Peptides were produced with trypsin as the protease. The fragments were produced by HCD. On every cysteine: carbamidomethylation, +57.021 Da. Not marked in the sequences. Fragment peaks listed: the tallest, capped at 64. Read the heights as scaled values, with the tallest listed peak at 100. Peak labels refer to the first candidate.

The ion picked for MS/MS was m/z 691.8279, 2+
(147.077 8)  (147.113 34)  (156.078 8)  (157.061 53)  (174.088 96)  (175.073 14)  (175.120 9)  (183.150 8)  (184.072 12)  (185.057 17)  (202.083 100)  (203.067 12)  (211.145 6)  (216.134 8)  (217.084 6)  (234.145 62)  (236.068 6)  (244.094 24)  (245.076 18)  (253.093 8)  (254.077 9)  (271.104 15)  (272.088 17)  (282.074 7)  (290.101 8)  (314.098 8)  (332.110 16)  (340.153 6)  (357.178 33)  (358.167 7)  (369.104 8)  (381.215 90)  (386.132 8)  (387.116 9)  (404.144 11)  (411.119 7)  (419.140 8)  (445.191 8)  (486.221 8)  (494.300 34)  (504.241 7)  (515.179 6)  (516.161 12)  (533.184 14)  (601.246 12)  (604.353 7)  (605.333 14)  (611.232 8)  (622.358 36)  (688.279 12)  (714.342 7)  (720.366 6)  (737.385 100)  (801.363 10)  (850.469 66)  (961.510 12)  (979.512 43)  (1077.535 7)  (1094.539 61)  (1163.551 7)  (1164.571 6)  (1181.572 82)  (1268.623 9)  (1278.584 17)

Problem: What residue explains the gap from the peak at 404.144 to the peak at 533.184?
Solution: The match is glutamate (E): gap 129.040, residue mass 129.043.

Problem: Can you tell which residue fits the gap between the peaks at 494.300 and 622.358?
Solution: gap=128.058; residue=glutamine (Q); residue mass=128.059

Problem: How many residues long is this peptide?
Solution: The peptide is 12 residues long.

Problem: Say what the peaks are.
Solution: 147.113 = y(1) +K, 234.145 = y(2) +S, 381.215 = y(3) +F, 494.300 = y(4) +I, 622.358 = y(5) +Q, 737.385 = y(6) +D, 850.469 = y(7) +I, 979.512 = y(8) +E, 1094.539 = y(9) +D, 1181.572 = y(10) +S, 202.083 = b(2) +NS, 404.144 = b(4) +SD, 533.184 = b(5) +E, 216.134 = y(2)-H2O, 604.353 = y(5)-H2O, 605.333 = y(5)-NH3, 720.366 = y(6)-NH3, 961.510 = y(8)-H2O, 1163.551 = y(10)-H2O, 184.072 = b(2)-H2O, 185.057 = b(2)-NH3, 271.104 = b(3)-H2O, 272.088 = b(3)-NH3, 386.132 = b(4)-H2O, 387.116 = b(4)-NH3, 515.179 = b(5)-H2O, 516.161 = b(5)-NH3, 174.088 = a(2), 147.077 = int SS-CO, 157.061 = int SS-H2O, 175.073 = int SS, 203.067 = int SD, 217.084 = int DE-CO, 244.094 = int DQ, 245.076 = int DE, 290.101 = int SSD, 314.098 = int SDE-H2O, 332.110 = int SDE, 357.178 = int IDQ, 419.140 = int SSDE, 445.191 = int SDEI, 486.221 = int EIDQ

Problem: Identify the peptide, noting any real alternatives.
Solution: NSSDEIDQIFSK
Estimated confidence: very high

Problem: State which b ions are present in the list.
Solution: b2, b4 and b5.

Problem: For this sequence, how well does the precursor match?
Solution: m/z calculated: 691.8253. Resulting error: +3.7 ppm.

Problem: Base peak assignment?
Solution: What appears at m/z 202.083 is b(2), namely the first 2 residues (NS), charge 1+.